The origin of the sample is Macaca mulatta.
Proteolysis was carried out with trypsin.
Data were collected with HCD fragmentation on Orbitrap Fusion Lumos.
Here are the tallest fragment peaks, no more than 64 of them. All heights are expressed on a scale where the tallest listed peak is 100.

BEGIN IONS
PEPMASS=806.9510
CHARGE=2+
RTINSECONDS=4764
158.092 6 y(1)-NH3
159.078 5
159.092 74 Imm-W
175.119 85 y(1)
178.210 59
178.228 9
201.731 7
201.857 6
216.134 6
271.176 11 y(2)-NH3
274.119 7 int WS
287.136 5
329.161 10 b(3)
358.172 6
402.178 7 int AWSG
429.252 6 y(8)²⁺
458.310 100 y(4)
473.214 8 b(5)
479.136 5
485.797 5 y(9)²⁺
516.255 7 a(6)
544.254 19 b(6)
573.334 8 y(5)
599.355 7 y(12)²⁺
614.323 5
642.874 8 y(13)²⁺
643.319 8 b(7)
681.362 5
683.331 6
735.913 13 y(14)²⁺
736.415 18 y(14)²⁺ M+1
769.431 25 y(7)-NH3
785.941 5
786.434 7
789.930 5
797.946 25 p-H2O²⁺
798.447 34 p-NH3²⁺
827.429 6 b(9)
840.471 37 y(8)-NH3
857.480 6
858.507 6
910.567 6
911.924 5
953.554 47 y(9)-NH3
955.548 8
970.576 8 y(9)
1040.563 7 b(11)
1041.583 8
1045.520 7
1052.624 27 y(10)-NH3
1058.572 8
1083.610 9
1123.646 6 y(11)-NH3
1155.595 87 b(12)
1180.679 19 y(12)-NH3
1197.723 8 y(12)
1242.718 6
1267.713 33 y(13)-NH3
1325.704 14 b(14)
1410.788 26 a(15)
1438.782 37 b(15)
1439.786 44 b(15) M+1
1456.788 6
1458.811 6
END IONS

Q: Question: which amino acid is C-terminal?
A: Arginine, i.e. R.

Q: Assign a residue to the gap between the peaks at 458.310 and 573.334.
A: Gap of 115.024 observed, consistent with residue mass 115.027 for aspartate (D).

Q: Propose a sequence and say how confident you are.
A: AAWSGAVLAGRDAVLR, probability 99%